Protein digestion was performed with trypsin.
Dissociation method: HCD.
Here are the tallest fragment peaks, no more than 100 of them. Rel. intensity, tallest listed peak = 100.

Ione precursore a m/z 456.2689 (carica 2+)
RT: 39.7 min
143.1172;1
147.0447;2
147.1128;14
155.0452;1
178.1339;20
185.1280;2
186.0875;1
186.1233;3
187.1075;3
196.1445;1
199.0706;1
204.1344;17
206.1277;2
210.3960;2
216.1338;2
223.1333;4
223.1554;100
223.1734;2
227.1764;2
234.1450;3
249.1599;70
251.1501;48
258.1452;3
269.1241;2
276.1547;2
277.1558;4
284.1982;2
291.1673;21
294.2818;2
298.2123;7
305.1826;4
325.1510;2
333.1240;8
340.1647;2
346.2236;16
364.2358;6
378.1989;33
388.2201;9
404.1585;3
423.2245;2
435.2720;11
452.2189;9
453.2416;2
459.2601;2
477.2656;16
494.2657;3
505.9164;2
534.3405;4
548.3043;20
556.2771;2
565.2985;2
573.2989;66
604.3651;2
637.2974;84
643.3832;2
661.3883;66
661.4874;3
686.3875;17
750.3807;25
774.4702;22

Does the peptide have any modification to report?
No, there is none to report.

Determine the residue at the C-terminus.
Lysine, symbol K.

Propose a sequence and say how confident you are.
{"HIIAVSSGK": "almost certain"}

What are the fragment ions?
147.11 is y1 | 185.13 is internal IA | 186.12 is y2-H2O | 187.11 is y2-NH3 | 204.13 is y2 | 223.16 is a2 | 227.18 is internal II | 251.15 is b2 | 258.15 is internal AVS | 284.20 is internal IAV | 291.17 is y3 | 298.21 is internal IIA | 346.22 is b3-H2O | 364.24 is b3 | 378.20 is y4 | 435.27 is b4 | 459.26 is y5-H2O | 477.27 is y5 | 534.34 is b5 | 548.30 is y6 | 643.38 is y7-H2O | 661.39 is y7 | 774.47 is y8

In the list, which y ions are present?
y1, y2, y3, y4, y5, y6, y7 and y8.

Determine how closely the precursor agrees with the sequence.
Error in ppm: -0.4 (calculated m/z 456.2691).

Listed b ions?
b2, b3, b4 and b5.